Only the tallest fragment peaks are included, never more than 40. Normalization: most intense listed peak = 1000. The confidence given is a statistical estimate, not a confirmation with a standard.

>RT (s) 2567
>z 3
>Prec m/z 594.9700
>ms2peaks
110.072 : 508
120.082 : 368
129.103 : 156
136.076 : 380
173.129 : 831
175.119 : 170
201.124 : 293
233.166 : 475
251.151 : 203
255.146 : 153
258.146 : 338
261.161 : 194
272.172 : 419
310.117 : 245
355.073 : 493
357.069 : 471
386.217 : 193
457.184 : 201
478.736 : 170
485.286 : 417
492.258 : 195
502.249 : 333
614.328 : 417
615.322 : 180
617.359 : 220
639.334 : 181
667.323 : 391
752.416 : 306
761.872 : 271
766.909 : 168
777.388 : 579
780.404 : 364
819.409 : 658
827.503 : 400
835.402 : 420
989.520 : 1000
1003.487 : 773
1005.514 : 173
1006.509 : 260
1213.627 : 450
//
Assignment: IFGDHPIPQ[+0.9840]YEVNPR
Match confidence: confident, 99%
Competing matches: n/a
Modifications: deamidation on Q9
Molecular formula: C82H119N21O24
Matched intensity: 57%
From protein: HAUS augmin-like complex subunit 1 (HAUS1, Q96CS2)
Organism: Homo sapiens
Observed mass: 1781.888 Da
Order not fixed by the main ion series: G3-H5, P8-Q9
Peaks accounted for: 110.072 (H immonium), 120.082 (F immonium), 136.076 (Y immonium), 175.119 (y1), 233.166 (a2), 255.146 (y2-17), 261.161 (b2), 272.172 (y2), 310.117 (int. GDH), 386.217 (y3), 457.184 (int. FGDH), 485.286 (y4), 502.249 (y8^2+), 614.328 (y5), 667.323 (b6), 752.416 (a7), 761.872 (y13^2+), 777.388 (y6), 780.404 (b7), 835.402 (y14^2+), 1003.487 (y8), 1006.509 (b9), 1213.627 (y10)

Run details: Source organism: Homo sapiens. Proteins were proteolysed with trypsin. The fragmentation method was HCD.